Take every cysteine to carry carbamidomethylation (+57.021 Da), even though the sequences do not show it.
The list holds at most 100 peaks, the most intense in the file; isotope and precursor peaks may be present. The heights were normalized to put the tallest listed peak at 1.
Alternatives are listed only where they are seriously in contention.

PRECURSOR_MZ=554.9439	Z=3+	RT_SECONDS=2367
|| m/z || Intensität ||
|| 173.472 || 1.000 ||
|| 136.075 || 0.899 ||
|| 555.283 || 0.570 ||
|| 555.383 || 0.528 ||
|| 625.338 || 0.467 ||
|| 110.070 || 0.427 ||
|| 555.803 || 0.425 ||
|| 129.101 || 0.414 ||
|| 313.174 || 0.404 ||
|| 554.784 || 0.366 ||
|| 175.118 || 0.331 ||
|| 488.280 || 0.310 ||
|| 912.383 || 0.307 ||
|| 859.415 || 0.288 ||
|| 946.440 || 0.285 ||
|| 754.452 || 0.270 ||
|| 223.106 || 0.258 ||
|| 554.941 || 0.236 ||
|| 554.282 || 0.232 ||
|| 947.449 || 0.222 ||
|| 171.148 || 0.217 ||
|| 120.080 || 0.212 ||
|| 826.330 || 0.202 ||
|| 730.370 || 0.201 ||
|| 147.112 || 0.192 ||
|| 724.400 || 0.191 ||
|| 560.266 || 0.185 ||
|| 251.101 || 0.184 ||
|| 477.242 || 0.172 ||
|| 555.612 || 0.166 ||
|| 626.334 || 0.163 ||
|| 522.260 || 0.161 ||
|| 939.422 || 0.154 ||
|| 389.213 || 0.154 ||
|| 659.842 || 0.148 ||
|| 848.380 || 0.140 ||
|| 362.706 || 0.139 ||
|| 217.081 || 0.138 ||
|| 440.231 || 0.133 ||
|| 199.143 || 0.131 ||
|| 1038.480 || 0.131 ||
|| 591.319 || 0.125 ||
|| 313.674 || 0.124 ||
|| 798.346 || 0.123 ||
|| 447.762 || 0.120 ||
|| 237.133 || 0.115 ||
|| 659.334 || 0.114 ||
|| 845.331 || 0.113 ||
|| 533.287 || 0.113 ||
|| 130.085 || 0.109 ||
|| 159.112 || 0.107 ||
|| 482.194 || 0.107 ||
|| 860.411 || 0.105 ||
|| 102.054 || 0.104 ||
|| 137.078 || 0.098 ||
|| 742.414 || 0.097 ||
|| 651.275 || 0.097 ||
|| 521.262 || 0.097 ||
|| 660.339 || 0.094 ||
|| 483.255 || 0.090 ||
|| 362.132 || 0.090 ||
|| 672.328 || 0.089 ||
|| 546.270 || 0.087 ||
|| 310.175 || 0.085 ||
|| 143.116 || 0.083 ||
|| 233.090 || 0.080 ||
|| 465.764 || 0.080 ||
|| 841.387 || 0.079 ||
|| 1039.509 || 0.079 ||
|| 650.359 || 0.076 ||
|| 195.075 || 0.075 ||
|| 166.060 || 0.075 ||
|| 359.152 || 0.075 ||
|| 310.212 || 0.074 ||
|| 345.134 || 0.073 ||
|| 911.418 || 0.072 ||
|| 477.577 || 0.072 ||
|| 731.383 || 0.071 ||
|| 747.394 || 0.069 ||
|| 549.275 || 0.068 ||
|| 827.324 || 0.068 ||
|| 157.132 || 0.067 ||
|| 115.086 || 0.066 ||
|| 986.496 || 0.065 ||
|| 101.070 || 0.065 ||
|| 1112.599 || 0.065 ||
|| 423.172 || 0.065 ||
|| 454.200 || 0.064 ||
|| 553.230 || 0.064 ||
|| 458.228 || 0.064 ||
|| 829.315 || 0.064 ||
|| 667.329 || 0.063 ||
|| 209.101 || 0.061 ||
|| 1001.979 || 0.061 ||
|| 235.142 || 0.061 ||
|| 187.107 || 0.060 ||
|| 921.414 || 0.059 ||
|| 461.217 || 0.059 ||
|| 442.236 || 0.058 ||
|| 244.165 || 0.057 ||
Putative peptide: TDQHATN(deam)GIVHVVDR
Estimated confidence: fairly high, 95%
Mods: deamidation on N7 | Theoretical neutral mass: 1661.8121 Da | Precursor mass error: -1.4 ppm | Explained intensity: 29% | Bonds covered: 12 of 14 | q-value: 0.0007 | Precursor neutral mass: 1661.810 Da | Stretches of unproven order: T6-N7, V13-D14
What each peak is:
m/z 175.12: y1 +R
m/z 389.21: y3 +VD
m/z 488.28: y4 +V
m/z 625.34: y5 +H
m/z 313.17: y5++
m/z 724.40: y6 +V
m/z 362.71: y6++
m/z 447.76: y8++ +GI
m/z 591.32: y11++ +ATN(deam)
m/z 659.84: y12++ +H
m/z 440.23: y12+++
m/z 521.26: y14+++ +DQ
m/z 217.08: b2 +TD
m/z 345.13: b3 +Q
m/z 482.19: b4 +H
m/z 553.23: b5 +A
m/z 826.33: b8 +TN(deam)G
m/z 939.42: b9 +I
m/z 1038.48: b10 +V
m/z 233.09: b4-NH3++
m/z 921.41: b9-H2O
m/z 454.20: a4
m/z 911.42: a9
m/z 549.28: precursor-NH3+++
m/z 554.94: precursor+++
m/z 101.07: imm Q
m/z 110.07: imm H
m/z 313.67: y5++ iso1
m/z 660.34: y12++ iso1

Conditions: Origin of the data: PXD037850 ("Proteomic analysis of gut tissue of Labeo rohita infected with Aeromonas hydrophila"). Sample organism: Labeo rohita. The sample: material: intestine tissue; treatment: vehicle (PBS injection); time: 48 hours post infection. The protease used was trypsin. For these measurements the instrument was Orbitrap Fusion and fragmentation was done by HCD.